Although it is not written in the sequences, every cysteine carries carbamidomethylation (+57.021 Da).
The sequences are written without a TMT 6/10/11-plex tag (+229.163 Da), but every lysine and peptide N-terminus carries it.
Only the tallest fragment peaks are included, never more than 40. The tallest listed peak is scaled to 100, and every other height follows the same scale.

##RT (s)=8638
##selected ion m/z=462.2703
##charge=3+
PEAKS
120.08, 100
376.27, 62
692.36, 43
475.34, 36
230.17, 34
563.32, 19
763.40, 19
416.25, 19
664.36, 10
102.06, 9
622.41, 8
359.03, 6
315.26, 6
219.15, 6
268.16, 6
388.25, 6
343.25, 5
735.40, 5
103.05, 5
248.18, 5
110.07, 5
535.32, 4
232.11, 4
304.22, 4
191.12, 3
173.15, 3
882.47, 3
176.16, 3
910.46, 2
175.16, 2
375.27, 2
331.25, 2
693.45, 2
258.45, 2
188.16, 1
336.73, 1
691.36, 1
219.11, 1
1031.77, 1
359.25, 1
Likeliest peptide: WFEAFVK
P(correct): 99%
Alternative assignments: nothing close
Mods: only the fixed ones; Molecular formula: C64[13C]8H103N11[15N]2O14; Cleavages seen: 6 of 6; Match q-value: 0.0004; Protein match: DnaJ homolog subfamily C member 2 (Dnajc2, P54103); Protein positions: 34-40; Organism: Mus musculus; Neutral mass: 1383.789 Da; Stretches of unproven order: none
Peak labels: E immonium (102.06); F immonium (120.08); int AF-CO (191.12); int AF (219.11); tag ion (230.17); y1-NH3 (359.25); y1 (376.27); a1 (388.25); b1 (416.25); y2 (475.34); a2 (535.32); b2 (563.32); y3 (622.41); a3 (664.36); b3 (692.36); y4 (693.45); a4 (735.40); b4 (763.40); a5 (882.47); b5 (910.46)

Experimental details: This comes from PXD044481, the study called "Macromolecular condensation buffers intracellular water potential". The sample originates from Mus musculus. Primary mouse lung fibroblasts were adapted for two weeks to different temperatures and medium osmolarities to study proteome and phosphoproteome adaptation to changes in water potential. Ten samples (five conditions in duplicate) were TMT-labelled, pooled and fractionated. Sample details: material: primary lung fibroblasts; tmt channels: control, hypoosmotic, hyperosmotic, low temperature, high temperature (duplicates) mixed in one run. Proteins were digested with trypsin. Instrument and fragmentation method: Q Exactive, HCD.